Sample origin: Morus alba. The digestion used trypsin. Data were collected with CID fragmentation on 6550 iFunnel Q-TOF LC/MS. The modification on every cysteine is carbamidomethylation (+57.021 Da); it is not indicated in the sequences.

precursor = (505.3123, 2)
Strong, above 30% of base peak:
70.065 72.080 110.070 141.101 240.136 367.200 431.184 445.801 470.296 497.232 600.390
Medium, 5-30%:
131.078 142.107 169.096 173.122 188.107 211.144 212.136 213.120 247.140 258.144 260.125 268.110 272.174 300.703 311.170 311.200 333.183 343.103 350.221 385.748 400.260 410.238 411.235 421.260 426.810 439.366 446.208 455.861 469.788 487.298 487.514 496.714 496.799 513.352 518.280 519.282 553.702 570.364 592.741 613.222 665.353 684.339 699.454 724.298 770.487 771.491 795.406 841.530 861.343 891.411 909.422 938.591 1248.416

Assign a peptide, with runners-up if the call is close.
APAAVSIKPR
Certainty: firm
Lower-ranked matches: n/a

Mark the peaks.
y2: 272.174
y3: 400.260
y4: 513.352
y5: 600.390
y6: 699.454
y7: 770.487
y7(2+): 385.748
y8: 841.530
y8(2+): 421.260
y9: 938.591
y9(2+): 469.788
b2: 169.096
b3: 240.136
b4: 311.170
b5: 410.238
a2: 141.101
a3: 212.136
precursor-17(2+): 496.799
internal AVS: 258.144
imm P: 70.065
imm V: 72.080

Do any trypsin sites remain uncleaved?
Zero.